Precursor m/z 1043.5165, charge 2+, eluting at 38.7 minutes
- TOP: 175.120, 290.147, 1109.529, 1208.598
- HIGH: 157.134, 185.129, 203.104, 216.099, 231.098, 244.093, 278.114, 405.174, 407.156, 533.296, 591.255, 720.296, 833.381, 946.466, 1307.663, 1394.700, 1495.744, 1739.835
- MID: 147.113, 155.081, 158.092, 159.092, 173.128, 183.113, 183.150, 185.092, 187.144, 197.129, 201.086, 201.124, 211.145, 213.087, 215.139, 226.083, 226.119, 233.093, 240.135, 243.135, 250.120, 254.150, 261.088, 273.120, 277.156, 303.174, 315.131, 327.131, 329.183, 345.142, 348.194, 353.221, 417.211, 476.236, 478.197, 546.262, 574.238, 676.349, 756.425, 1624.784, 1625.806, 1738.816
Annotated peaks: 175.120 = y1 +R, 290.147 = y2 +D, 405.174 = y3 +D, 591.255 = y4 +W, 720.296 = y5 +E, 833.381 = y6 +L, 946.466 = y7 +L, 1109.529 = y8 +Y, 1208.598 = y9 +V, 1307.663 = y10 +V, 1394.700 = y11 +S, 1624.784 = y13 +ET, 185.129 = b2 +AL, 348.194 = b3 +Y, 158.092 = y1-NH3, 273.120 = y2-NH3, 546.262 = y8-H2O^2+, 157.134 = a2, 203.104 = int. ET-CO, 213.087 = int. ET-H2O, 215.139 = int. LE-CO, 216.099 = int. NE-CO, 226.083 = int. NE-H2O, 231.098 = int. ET, 243.135 = int. LE, 244.093 = int. NE, 250.120 = int. YN-CO, 277.156 = int. LY, 278.114 = int. YN, 327.131 = int. NET-H2O, 345.142 = int. NET, 407.156 = int. YNE, 159.092 = imm W
Top hit: ALYNETSVVYLLEWDDR
ID confidence: very strong, 99%
Mods: none
Molecular formula: C95H140N22O31
Theoretical neutral mass: 2085.0055 Da
Error: +6.2 ppm
Bond coverage: 14 of 16
Organism: Nitrospira moscoviensis
Stretches of unproven order: A1-L2, E5-T6

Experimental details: The sample was prepared from Nitrospira moscoviensis. Sample details: strain: M-1; genome: NZ_CP011801.1; material: cells; medium: NOB mineral salts medium with nitrite; setting: membrane bioreactor, steady state; extract: membrane protein fraction (DDM solubilised). Digested with trypsin. Instrument used: Q Exactive.